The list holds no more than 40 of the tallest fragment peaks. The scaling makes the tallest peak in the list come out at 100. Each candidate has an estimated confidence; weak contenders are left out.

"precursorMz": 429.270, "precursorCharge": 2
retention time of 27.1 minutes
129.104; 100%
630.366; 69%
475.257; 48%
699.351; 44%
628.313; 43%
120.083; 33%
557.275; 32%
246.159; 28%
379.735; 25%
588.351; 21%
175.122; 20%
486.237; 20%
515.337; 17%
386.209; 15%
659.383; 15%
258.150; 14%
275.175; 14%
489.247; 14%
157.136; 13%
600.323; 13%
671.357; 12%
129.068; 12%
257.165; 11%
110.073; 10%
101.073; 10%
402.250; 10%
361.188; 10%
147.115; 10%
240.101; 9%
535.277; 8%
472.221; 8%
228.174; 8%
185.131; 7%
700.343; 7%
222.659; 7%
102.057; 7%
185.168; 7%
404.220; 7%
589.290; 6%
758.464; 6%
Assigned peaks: 175.122 y1; 402.250 y4; 515.337 y5; 630.366 y6; 758.464 y7; 379.735 y7²⁺; 228.174 b2; 257.165 y2-NH3
Leading candidate: VKDLAGVR - 99%
Molecular formula: C37H68N12O11
Calculated monoisotopic mass: 856.5131 Da
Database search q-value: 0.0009
From protein: Small ribosomal subunit protein uS12 (rpsL, A0A1D2LJ93)
Order taken from the database: A5-V7
Looks chimeric with: AREEAAALAEQK/3 at m/z 429.57, with 147.115 y1; 275.175 y2; 404.220 y3; 475.257 y4; 486.237 b4; 557.275 b5; 628.313 b6; 659.383 y6; 699.351 b7

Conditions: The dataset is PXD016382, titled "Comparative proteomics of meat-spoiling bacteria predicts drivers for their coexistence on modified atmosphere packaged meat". Sample details: material: bacterial cells; medium: meat simulation medium; time: exponential growth phase. The protein sample was treated with trypsin for digestion. Fragmentation by HCD; spectra measured on Q Exactive HF-X.